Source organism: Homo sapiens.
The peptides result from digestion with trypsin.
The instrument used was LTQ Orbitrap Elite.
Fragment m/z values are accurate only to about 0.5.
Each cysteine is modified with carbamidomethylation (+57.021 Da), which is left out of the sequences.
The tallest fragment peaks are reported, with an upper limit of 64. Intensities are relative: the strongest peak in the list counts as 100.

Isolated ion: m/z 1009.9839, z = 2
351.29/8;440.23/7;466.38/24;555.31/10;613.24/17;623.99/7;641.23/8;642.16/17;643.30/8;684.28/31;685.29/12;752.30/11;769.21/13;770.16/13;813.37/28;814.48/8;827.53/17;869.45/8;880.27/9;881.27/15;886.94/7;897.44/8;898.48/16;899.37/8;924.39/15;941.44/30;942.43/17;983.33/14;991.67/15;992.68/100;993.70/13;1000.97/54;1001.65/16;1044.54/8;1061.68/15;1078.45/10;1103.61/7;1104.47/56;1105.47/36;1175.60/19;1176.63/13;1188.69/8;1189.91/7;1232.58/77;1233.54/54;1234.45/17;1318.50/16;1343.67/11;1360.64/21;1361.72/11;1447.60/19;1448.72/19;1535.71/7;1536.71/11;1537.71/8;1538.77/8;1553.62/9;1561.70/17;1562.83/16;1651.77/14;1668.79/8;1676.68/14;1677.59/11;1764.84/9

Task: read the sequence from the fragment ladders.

The neutral mass calculated from the precursor m/z 1009.9839 and charge 2+ is 2017.953 Da.

The y series is read from the C-terminus and starts from water plus a proton (19.018):
y? 351.29: +332.27 = residues not identified by this step
y? 466.38: +115.09 = D
y? 613.24: +146.86 = F
y? 684.28: +71.04 = A
y? 813.37: +129.09 = E
y? 941.44: +128.07 = K/Q
y? 1104.47: +163.03 = Y
y? 1175.60: +71.13 = A
y? 1232.58: +56.98 = G
y? 1360.64: +128.06 = K/Q
y? 1447.60: +86.96 = S
y? 1561.70: +114.10 = N
y? 1676.68: +114.98 = D
Intact peptide (MH+) less the final y ion: 342.28 = possibly R + W

In the b series, reading runs from the N-terminus and begins at a proton (1.007):
b? 1078.45: +1077.44 = residues not identified by this step
b? 1553.62: +475.17 = residues not identified by this step
b? 1668.79: +115.17 = D
Last b ion to whole peptide (MH+, less water): 332.16 = residues not identified by this step

What the steps support is <gap 342.28>DNS(K/Q)GAY(K/Q)EAFD<gap 332.27>; they leave the rest open.

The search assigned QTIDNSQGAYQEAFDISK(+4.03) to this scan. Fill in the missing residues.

342.28: QTI, 342.190 by calculation
332.27: ISK(+4.03), 332.236 by calculation
Total: 2017.953 Da calculated, 2017.953 Da from the precursor.

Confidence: 99%
Labelled peaks:
- 351.29: y3
- 466.38: y4
- 613.24: y5
- 684.28: y6
- 813.37: y7
- 941.44: y8
- 1104.47: y9
- 1175.60: y10
- 1232.58: y11
- 1360.64: y12
- 1447.60: y13
- 1561.70: y14
- 1676.68: y15
- 1078.45: b10
- 1553.62: b14
- 1668.79: b15
- 924.39: y8-NH3
- 1343.67: y12-NH3
- 440.23: b4-H2O
- 555.31: b5-NH3
- 641.23: b6-H2O
- 642.16: b6-NH3
- 769.21: b7-H2O
- 897.44: b9-H2O
- 1318.50: b12-NH3
- 1535.71: b14-H2O
- 1536.71: b14-NH3
- 1000.97: p-H2O 2+
- 643.30: b6-NH3 M+1
- 685.29: y6 M+1
- 814.48: y7 M+1
- 942.43: y8 M+1
- 1105.47: y9 M+1
- 1176.63: y10 M+1
- 1233.54: y11 M+1
- 1361.72: y12 M+1
- 1448.72: y13 M+1
- 1537.71: b14-NH3 M+1
- 1562.83: y14 M+1
- 1677.59: y15 M+1